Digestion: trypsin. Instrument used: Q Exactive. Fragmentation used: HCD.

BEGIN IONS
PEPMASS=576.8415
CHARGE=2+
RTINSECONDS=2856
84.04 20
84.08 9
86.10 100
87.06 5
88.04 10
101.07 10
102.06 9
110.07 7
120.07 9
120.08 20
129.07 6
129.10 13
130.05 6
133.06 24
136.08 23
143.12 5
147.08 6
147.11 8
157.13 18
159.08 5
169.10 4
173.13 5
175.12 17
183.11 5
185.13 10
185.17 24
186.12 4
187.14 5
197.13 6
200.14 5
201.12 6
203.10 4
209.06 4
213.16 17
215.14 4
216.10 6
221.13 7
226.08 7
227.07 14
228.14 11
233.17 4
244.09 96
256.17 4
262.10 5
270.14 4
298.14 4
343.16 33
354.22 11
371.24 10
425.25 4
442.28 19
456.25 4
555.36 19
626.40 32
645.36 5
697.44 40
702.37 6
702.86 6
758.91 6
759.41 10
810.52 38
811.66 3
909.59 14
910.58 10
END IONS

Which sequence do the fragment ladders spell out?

The precursor ion (m/z 576.8415, charge 2+) has a neutral mass of 1151.668 Da.

y series (read from the C-terminus; start 19.018, water plus a proton):
y1 175.12: +156.10 = R
y3 371.24: +196.12 = possibly P + V
y4 442.28: +71.04 = A
y5 555.36: +113.08 = L/I
y6 626.40: +71.04 = A
y7 697.44: +71.04 = A
y8 810.52: +113.08 = L/I
y9 909.59: +99.07 = V
Last y ion to MH+: 243.09 = possibly D + Q, or E + N, or G + W

b series | from N-terminus | start H+ (1.007):
b2 244.09: +243.08 = possibly D + Q, or E + N, or G + W
b3 343.16: +99.07 = V
b4 456.25: +113.09 = L/I

Combined: {243.08}VLAALA{196.12}R. These steps give only the mass of each gap. L is written for L/I.

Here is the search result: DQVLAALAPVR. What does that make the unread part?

243.08: DQ, 243.086 by calculation
196.12: PV, 196.121 by calculation
The peptide's calculated mass is 1151.666 Da.

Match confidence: very strong, 99%
Explained peaks: imm Q-NH3 = 84.04; imm L/I = 86.10; a1 = 88.04; imm Q = 101.07; int. LA-CO = 157.13; int. AP = 169.10; y1 = 175.12; int. LA = 185.13; int. VL-CO = 185.17; int. PV = 197.13; int. QV-CO = 200.14; int. VL = 213.16; a2 = 216.10; b2-H2O = 226.08; b2-NH3 = 227.07; int. QV = 228.14; b2 = 244.09; int. LAA = 256.17; b3 = 343.16; y3-NH3 = 354.22; y3 = 371.24; y4-NH3 = 425.25; y4 = 442.28; b4 = 456.25; y5 = 555.36; y6 = 626.40; y7 = 697.44; y8 = 810.52; y9 = 909.59